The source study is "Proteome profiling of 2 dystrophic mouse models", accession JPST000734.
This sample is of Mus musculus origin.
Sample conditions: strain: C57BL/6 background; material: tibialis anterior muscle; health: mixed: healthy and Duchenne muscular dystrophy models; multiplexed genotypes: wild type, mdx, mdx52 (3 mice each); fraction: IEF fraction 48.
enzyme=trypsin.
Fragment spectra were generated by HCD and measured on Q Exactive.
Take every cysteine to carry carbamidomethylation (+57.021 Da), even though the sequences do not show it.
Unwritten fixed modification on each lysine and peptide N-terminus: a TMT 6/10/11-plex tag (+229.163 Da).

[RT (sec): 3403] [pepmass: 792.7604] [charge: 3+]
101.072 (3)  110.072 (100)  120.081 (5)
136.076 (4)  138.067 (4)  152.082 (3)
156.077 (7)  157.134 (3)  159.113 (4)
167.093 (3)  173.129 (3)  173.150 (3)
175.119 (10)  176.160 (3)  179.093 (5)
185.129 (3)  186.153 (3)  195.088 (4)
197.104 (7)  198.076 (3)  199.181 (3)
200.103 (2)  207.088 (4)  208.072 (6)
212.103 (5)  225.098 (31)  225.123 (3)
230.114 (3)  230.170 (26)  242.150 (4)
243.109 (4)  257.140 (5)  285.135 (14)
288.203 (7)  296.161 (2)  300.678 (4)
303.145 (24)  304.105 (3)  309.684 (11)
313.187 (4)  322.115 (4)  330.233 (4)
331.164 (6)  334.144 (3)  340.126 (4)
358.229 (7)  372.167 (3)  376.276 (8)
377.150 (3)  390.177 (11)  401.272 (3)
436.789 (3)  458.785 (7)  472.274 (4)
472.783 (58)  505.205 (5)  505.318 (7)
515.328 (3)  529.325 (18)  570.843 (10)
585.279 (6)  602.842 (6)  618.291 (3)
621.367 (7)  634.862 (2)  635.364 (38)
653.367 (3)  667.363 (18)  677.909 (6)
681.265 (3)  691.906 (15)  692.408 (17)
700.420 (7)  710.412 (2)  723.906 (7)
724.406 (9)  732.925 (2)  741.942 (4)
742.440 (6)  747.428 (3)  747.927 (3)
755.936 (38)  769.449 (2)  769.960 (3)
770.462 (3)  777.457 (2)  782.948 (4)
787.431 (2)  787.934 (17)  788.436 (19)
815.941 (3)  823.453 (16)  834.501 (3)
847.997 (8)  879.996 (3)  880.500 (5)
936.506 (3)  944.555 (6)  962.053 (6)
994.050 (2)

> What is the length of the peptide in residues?
16 residues long.

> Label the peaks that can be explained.
303.145 is y2 +HF; 390.177 is y3 +S; 505.205 is y4 +D; 618.291 is y5 +I; 358.229 is b1 +Q; 472.274 is b2 +N; 944.555 is b4 +KD; 472.783 is b4++; 529.325 is b5++ +L; 602.842 is b6++ +M(+15.99); 667.363 is b7++ +E; 723.906 is b8++ +L; 787.934 is b9++ +Q; 823.453 is b10++ +A; 879.996 is b11++ +L; 994.050 is b13++ +ID; 285.135 is y2-H2O; 372.167 is y3-H2O; 330.233 is a1; 313.187 is int(LQA); 322.115 is int(DSH-H2O); 340.126 is int(DSH); 700.420 is int(NKDL); 101.072 is imm Q; 110.072 is imm H; 120.081 is imm F; 230.170 is whole tag; 724.406 is b8++ 13C; 788.436 is b9++ 13C; 880.500 is b11++ 13C

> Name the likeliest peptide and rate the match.
QNKDLM(+15.99)ELQALIDSHF (prob. 99%)

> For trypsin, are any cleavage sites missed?
The peptide has 1, after K3.

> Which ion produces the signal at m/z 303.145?
m/z 303.145 is identified as y2, representing the last 2 residues (HF), charge 1+.

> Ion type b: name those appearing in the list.
b1, b2, b4, b5, b6, b7, b8, b9, b10, b11 and b13.

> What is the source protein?
Troponin T, fast skeletal muscle (Tnnt3, Q9QZ47), residues 78 to 93.